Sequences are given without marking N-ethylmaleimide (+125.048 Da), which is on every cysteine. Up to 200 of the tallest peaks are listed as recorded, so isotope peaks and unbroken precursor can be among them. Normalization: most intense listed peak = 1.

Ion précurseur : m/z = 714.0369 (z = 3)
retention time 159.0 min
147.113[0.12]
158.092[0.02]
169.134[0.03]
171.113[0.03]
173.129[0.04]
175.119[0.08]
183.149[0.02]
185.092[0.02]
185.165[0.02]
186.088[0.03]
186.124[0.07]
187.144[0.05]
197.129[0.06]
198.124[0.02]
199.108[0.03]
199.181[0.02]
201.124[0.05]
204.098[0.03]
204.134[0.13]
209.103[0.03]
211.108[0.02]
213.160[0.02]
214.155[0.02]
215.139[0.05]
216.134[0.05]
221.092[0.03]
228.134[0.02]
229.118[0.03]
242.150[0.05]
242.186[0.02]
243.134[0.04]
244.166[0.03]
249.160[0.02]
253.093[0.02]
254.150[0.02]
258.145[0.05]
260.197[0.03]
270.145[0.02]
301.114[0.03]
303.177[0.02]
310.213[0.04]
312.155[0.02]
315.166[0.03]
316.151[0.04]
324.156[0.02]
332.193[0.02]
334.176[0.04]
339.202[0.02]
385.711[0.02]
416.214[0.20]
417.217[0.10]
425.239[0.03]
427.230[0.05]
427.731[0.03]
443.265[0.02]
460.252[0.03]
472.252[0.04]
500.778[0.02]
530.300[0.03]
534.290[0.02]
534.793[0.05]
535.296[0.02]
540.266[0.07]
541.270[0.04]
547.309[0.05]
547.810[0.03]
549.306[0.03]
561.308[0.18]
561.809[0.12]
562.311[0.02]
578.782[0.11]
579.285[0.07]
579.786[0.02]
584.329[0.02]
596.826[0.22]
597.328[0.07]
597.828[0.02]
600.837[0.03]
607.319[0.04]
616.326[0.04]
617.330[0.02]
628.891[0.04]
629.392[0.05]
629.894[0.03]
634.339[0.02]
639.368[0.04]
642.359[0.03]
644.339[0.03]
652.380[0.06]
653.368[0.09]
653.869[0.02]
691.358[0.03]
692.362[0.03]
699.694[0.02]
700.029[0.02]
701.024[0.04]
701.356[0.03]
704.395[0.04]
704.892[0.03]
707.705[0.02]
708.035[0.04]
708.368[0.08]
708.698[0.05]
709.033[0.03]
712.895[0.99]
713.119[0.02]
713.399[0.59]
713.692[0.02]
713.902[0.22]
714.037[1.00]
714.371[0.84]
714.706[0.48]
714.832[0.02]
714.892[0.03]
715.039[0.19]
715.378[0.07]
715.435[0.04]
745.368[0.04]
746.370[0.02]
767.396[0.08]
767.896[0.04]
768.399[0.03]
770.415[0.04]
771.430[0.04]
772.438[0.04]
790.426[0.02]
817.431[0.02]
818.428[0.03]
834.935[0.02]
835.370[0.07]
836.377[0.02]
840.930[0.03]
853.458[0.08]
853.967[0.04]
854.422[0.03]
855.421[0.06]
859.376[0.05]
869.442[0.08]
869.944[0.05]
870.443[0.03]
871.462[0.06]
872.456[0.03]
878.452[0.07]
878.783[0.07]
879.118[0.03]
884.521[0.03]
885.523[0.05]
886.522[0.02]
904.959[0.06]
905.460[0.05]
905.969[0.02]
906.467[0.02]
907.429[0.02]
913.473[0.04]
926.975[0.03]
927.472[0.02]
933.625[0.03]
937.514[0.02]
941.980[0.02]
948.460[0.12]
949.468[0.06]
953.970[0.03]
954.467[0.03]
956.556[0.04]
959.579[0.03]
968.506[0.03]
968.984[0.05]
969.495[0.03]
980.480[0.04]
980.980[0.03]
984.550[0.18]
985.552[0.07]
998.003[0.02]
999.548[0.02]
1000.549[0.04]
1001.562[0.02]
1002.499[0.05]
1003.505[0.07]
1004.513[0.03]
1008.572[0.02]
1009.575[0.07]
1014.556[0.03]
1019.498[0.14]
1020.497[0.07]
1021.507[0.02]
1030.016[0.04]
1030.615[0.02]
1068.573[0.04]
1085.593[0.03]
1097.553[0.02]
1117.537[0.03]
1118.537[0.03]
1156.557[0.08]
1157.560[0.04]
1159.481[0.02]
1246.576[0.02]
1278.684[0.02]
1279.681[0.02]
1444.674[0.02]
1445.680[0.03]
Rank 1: TRVDGLQTLHAICFGAQGK 99%
Modified residues: only the fixed ones
Precursor error: -0.3 ppm
Cleavages seen: 15 of 18
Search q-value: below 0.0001
Protein match: Protein DEK (Dek, Q8T0D3)
Position in protein: 240-258
Measured neutral mass: 2139.089 Da
Peak assignments: y1 = 147.11 | y2 = 204.13 | y3 = 332.19 | y5 = 460.25 | y6 = 607.32 | y7 = 835.37 | y8 = 948.46 | y9 = 1019.50 | y10 = 1156.56 | y10(2+) = 578.78 | y15(2+) = 834.94 | y17(2+) = 941.98 | b4 = 472.25 | b6 = 642.36 | b7 = 770.42 | b7(2+) = 385.71 | b8 = 871.46 | b9 = 984.55 | b10(2+) = 561.31 | b11(2+) = 596.83 | b12(2+) = 653.37 | b13(2+) = 767.40 | b14(2+) = 840.93 | b15(2+) = 869.44 | b16(2+) = 904.96 | b17(2+) = 968.98 | y2-H2O = 186.12 | y3-NH3 = 315.17 | b8-H2O = 853.46 | b8-H2O(2+) = 427.23 | a9 = 956.56 | precursor-H2O(3+) = 708.04 | precursor-NH3(3+) = 708.37 | precursor(3+) = 714.04 | int QG-CO = 158.09 | int GL = 171.11 | int QG = 186.09 | int TL-CO = 187.14 | int TL-H2O = 197.13 | int HA = 209.10 | int LQ-CO = 214.16 | int TL = 215.14 | int LQ = 242.15 | b8-H2O(2+)+i = 427.73 | b10(2+)+i = 561.81 | b10(2+)+2i = 562.31 | y10(2+)+i = 579.29 | y10(2+)+2i = 579.79 | b11(2+)+i = 597.33 | b11(2+)+2i = 597.83 | b12(2+)+i = 653.87 | precursor-NH3(3+)+i = 708.70 | precursor-NH3(3+)+2i = 709.03 | precursor(3+)+i = 714.37 | precursor(3+)+2i = 714.71 | precursor(3+)+3i = 715.04 | b13(2+)+i = 767.90 | b13(2+)+2i = 768.40 | y7+i = 836.38 | b15(2+)+i = 869.94 | b15(2+)+2i = 870.44 | b16(2+)+i = 905.46 | b16(2+)+2i = 905.97 | b16(2+)+3i = 906.47 | y8+i = 949.47 | b17(2+)+i = 969.50 | b9+i = 985.55 | y9+i = 1020.50 | y9+2i = 1021.51 | y10+i = 1157.56

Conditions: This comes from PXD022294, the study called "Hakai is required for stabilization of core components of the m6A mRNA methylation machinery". The sample was prepared from Drosophila melanogaster. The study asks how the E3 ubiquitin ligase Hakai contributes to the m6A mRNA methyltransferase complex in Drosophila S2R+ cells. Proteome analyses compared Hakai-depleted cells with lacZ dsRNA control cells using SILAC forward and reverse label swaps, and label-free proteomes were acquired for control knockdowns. Recorded for this sample: strain: S2R+; material: cells; genotype: control knockdown (lacZ dsRNA). The digest was prepared with trypsin. The measurements used Q Exactive Plus as the mass spectrometer and HCD for fragmentation.